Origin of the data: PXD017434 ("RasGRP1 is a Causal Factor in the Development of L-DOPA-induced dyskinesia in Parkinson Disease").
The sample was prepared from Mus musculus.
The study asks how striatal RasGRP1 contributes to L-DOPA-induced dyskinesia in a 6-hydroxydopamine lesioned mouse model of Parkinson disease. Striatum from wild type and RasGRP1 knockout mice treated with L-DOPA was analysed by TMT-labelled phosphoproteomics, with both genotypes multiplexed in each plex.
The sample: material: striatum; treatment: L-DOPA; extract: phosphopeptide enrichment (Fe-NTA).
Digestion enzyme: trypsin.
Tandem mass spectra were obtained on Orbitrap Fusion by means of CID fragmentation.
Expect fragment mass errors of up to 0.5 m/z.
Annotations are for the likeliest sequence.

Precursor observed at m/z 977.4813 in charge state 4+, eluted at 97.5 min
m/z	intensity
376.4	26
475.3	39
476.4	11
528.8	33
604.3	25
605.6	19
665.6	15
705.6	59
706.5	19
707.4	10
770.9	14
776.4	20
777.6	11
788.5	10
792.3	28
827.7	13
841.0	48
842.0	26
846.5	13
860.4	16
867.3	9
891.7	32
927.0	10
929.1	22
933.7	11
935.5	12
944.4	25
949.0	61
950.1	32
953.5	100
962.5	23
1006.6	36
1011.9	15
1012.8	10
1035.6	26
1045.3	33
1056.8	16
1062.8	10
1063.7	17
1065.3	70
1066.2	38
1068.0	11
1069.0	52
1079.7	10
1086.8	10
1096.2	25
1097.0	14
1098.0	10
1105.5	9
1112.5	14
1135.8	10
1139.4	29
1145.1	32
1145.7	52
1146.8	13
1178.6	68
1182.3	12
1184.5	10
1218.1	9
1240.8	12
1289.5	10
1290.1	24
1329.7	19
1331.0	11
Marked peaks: 376.4: y1, 475.3: y2, 604.3: y3, 705.6: y4, 891.7: y6, 962.5: y7, 665.6: y11(2+), 1065.3: y16(2+), 1184.5: y18(2+), 788.5: b15(3+), 935.5: b19(3+), 1006.6: b22(3+), 1145.1: b26(3+), 528.8: b7-H3PO4(2+), 841.0: b12-H3PO4(2+), 1240.8: b17-H3PO4(2+), 770.9: b10(2+) or y17(3+), 827.7: b4-NH3 or b17-H3PO4(3+), 1289.5: b18-H3PO4(2+) or b17(2+), 953.5: p-H3PO4(4+), 476.4: y2+i, 706.5: y4+i
Candidate: (tmt)-K(tmt)AEGAGT(ph)EEEGT(ph)PK(tmt)ESEPQAAADATEVK(tmt)
Reliability: 0.95
Mods: a TMT 6/10/11-plex tag on the N-terminus, a TMT 6/10/11-plex tag on K1, phosphorylation on T7, phosphorylation on T12, a TMT 6/10/11-plex tag on K14 and a TMT 6/10/11-plex tag on K28 | Error: -0.9 ppm | Matched intensity: 42% | Bonds covered: 11 of 27 | From protein: Brain acid soluble protein 1 (Basp1, Q91XV3) | Position in protein: 25-52 | Taxon: Mus musculus | Neutral mass: 3905.896 Da